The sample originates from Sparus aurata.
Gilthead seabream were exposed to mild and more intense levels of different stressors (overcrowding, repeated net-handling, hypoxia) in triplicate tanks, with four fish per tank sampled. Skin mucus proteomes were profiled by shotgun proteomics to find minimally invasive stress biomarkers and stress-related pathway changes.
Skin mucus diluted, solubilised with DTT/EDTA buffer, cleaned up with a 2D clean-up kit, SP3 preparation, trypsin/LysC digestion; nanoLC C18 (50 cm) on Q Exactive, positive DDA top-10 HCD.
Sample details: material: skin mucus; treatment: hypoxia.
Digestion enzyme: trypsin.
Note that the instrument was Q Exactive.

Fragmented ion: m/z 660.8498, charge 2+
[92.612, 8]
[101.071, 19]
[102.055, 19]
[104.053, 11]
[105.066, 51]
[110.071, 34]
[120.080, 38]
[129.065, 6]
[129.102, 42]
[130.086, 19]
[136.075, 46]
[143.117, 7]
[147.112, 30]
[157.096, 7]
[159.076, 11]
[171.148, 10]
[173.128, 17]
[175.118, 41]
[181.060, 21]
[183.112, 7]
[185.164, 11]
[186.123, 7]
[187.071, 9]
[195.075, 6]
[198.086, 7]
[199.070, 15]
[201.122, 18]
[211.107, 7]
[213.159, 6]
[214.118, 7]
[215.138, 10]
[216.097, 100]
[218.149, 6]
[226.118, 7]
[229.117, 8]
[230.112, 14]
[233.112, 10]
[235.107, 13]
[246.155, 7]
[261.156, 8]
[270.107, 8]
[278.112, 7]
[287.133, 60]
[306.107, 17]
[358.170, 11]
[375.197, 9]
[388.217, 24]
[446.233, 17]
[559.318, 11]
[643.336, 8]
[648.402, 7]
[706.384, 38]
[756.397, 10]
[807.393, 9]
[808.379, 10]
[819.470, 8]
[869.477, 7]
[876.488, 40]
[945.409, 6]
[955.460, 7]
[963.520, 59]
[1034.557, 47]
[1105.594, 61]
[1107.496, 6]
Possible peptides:
1. SQAASGIFIAAER, probability 99%
Modifications: none | Precursor error: +1.3 ppm | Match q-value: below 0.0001 | Protein: AP-1 complex subunit gamma (AP1G2, A0A671XF13) | Position in protein: 398-410 | Organism: Sparus aurata | Observed mass: 1319.685 Da | Residues the ladder does not order: S1-Q2, A11-E12
Peak identities:
[92.612, 8] "n/a"
[101.071, 19] "immonium Q"
[102.055, 19] "immonium E"
[104.053, 11] "n/a"
[105.066, 51] "n/a"
[110.071, 34] "n/a"
[120.080, 38] "immonium F"
[129.065, 6] "n/a"
[129.102, 42] "n/a"
[130.086, 19] "n/a"
[136.075, 46] "n/a"
[143.117, 7] "n/a"
[147.112, 30] "n/a"
[157.096, 7] "n/a"
[159.076, 11] "internal-AS"
[171.148, 10] "n/a"
[173.128, 17] "n/a"
[175.118, 41] "y1"
[181.060, 21] "n/a"
[183.112, 7] "n/a"
[185.164, 11] "n/a"
[186.123, 7] "n/a"
[187.071, 9] "n/a"
[195.075, 6] "n/a"
[198.086, 7] "b2-H2O"
[199.070, 15] "b2-NH3"
[201.122, 18] "n/a"
[211.107, 7] "n/a"
[213.159, 6] "n/a"
[214.118, 7] "n/a"
[215.138, 10] "n/a"
[216.097, 100] "b2"
[218.149, 6] "n/a"
[226.118, 7] "n/a"
[229.117, 8] "n/a"
[230.112, 14] "internal-AAS"
[233.112, 10] "n/a"
[235.107, 13] "n/a"
[246.155, 7] "n/a"
[261.156, 8] "internal-IF"
[270.107, 8] "b3-NH3"
[278.112, 7] "n/a"
[287.133, 60] "b3"
[306.107, 17] "n/a"
[358.170, 11] "b4"
[375.197, 9] "y3"
[388.217, 24] "n/a"
[446.233, 17] "y4"
[559.318, 11] "y5"
[643.336, 8] "n/a"
[648.402, 7] "n/a"
[706.384, 38] "y6"
[756.397, 10] "n/a"
[807.393, 9] "n/a"
[808.379, 10] "n/a"
[819.470, 8] "y7"
[869.477, 7] "n/a"
[876.488, 40] "y8"
[945.409, 6] "n/a"
[955.460, 7] "n/a"
[963.520, 59] "y9"
[1034.557, 47] "y10"
[1105.594, 61] "y11"
[1107.496, 6] "n/a"